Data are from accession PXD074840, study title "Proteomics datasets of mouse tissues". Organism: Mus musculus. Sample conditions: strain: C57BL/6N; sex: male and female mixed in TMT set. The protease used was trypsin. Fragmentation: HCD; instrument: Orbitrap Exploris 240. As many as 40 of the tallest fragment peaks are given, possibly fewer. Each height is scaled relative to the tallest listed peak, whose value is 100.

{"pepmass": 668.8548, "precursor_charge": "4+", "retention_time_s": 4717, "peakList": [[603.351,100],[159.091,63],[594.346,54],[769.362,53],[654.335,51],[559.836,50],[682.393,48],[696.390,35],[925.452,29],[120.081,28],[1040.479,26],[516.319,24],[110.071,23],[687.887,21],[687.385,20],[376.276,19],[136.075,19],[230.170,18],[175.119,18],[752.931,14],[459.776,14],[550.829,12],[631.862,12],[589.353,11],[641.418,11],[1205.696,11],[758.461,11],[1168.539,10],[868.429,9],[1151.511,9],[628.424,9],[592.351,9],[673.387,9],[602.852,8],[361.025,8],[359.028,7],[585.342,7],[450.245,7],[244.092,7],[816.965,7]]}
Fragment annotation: 175.119 y1 +R | 450.245 y3 +QF | 654.335 y5 +GF | 769.362 y6 +D | 868.429 y7 +V | 925.452 y8 +G | 1040.479 y9 +D | 1168.539 y10 +Q | 459.776 b4^2+ | 516.319 b5^2+ +L | 559.836 b6^2+ +S | 1205.696 b7 +S | 603.351 b7^2+ | 696.390 b8^2+ +W | 752.931 b9^2+ +L | 816.965 b10^2+ +Q | 1151.511 y10-NH3 | 550.829 b6-H2O^2+ | 594.346 b7-H2O^2+ | 687.385 b8-H2O^2+ | 244.092 internal-QD | 120.081 immonium F | 159.091 immonium W | 230.170 intact tag | 687.887 b8-H2O^2+ 13C
Shortlist:
1. (+229.16)-MK(+229.16)EALSSWLQDGVDGFQFR | 0.99
Chemical formula: C115[13C]8H188N28[15N]2O34S; Protein: Amino acid transporter heavy chain SLC3A2 (Slc3a2, P10852); Location: 224-242; Protein's organism: Mus musculus; Precursor neutral mass: 2671.390 Da; Order taken from the database: M1-A4, G15-F16, Q17-F18